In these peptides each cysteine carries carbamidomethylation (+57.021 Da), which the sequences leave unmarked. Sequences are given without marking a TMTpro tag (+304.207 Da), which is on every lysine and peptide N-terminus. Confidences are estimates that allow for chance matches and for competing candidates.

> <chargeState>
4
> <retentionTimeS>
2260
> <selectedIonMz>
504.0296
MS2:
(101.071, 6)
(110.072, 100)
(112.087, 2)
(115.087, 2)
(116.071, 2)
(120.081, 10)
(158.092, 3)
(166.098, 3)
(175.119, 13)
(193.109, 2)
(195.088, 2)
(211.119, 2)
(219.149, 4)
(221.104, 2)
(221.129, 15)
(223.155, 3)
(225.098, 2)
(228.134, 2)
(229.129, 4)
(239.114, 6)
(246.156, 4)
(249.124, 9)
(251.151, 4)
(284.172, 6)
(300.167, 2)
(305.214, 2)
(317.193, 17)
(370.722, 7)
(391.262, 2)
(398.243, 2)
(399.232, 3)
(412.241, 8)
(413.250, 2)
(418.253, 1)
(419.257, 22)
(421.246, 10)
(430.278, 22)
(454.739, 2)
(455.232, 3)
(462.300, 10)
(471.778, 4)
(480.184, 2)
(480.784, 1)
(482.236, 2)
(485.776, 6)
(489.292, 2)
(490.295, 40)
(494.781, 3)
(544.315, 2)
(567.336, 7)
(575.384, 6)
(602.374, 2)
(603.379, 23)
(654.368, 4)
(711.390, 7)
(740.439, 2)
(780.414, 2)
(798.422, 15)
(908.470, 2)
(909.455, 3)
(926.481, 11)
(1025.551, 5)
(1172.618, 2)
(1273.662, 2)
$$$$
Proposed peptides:
  NAIHTFVQSGSHLAAR 0.99
PTMs: only the fixed ones | Matched intensity: 93% | From protein: Catalase (CAT, P04040) | Residues: 507-522 | Taxon: Homo sapiens | Precursor neutral mass: 2012.089 Da | Residues the ladder does not order: none
Labelled peaks:
| m/z | ion |
|---|---|
| 101.071 | imm Q |
| 110.072 | imm H |
| 112.087 | imm R-17 |
| 120.081 | imm F |
| 158.092 | y1-17 |
| 175.119 | y1 |
| 211.119 | int. HT-28 |
| 221.104 | int. HT-18 |
| 221.129 | int. TF-28 |
| 223.155 | int. IH-28 |
| 225.098 | int. SH |
| 228.134 | int. VQ |
| 229.129 | y2-17 |
| 239.114 | int. HT |
| 246.156 | y2 |
| 249.124 | int. TF |
| 251.151 | int. IH |
| 284.172 | y5^2 |
| 300.167 | y3-17 |
| 305.214 | cleaved tag |
| 317.193 | y3 |
| 370.722 | b4^2 |
| 391.262 | a1 |
| 412.241 | b5-18^2 |
| 413.250 | y4-17 |
| 419.257 | b1 |
| 421.246 | b5^2 |
| 430.278 | y4 |
| 454.739 | y9-18^2 |
| 455.232 | y9-17^2 |
| 462.300 | a2 |
| 485.776 | b6-18^2 |
| 490.295 | b2 |
| 494.781 | b6^2 |
| 544.315 | b7^2 |
| 567.336 | y5 |
| 575.384 | a3 |
| 603.379 | b3 |
| 654.368 | y6 |
| 711.390 | y7 |
| 740.439 | b4 |
| 780.414 | y8-18 |
| 798.422 | y8 |
| 908.470 | y9-18 |
| 909.455 | y9-17 |
| 926.481 | y9 |
| 1025.551 | y10 |
| 1172.618 | y11 |
| 1273.662 | y12 |

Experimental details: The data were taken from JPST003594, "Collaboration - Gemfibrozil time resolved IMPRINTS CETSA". The sample derives from Homo sapiens. The sample: strain: PC3; fraction: 18. Digestion enzyme: trypsin. The instrument in this experiment was Q Exactive; ions were fragmented by HCD.